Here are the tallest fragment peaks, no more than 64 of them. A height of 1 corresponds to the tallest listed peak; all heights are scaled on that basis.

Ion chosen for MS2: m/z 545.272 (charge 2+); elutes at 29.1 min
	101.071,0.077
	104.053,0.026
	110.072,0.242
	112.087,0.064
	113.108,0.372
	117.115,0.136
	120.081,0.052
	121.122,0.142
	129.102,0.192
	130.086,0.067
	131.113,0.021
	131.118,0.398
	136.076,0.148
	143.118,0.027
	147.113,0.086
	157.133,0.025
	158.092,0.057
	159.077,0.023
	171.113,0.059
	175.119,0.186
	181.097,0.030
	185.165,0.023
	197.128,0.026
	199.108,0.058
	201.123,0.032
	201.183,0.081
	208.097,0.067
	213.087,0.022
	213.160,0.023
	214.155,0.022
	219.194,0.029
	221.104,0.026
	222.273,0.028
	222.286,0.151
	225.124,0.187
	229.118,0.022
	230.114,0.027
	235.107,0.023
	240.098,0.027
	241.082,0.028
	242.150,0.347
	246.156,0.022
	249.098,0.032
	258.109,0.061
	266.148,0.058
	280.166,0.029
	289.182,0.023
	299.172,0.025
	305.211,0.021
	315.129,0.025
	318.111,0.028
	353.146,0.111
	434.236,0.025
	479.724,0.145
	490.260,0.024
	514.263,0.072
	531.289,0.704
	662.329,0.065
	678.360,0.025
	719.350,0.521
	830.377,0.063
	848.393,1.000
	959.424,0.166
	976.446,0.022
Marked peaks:
175.12,y1 +R
246.16,y2 +A
434.24,y4 +TS
531.29,y5 +P
266.15,y5(2+)
662.33,y6 +M
719.35,y7 +G
848.39,y8 +E
976.45,y9 +Q
242.15,b2 +LQ
158.09,y1-NH3
514.26,y5-NH3
830.38,y8-H2O
959.42,y9-NH3
479.72,y9-H2O(2+)
225.12,b2-NH3
214.16,a2
159.08,internal SA
171.11,internal PT-CO
181.10,internal PT-H2O
199.11,internal PT
230.11,internal QE-CO
240.10,internal QE-H2O
258.11,internal QE
315.13,internal QEG
318.11,internal EGM
101.07,imm. Q
104.05,imm. M
112.09,imm. R-NH3
Putative peptide: LQEGMPTSAR (99%)
Elemental formula: C44H76N14O16S
Monoisotopic mass: 1088.5284 Da
Intensity explained: 60%
Protein match: Integrin beta-1 (ITGB1, P05556)
Protein positions: 54-63
Organism: Homo sapiens
Measured neutral mass: 1088.529 Da

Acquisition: Sample from Homo sapiens. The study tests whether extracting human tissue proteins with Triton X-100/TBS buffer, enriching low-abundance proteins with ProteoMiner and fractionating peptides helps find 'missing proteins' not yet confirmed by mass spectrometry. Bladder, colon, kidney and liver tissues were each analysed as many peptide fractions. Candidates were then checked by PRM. The sample: material: kidney tissue; method: LC-MS/MS, Q Exactive HF. How were the ions fragmented? By HCD.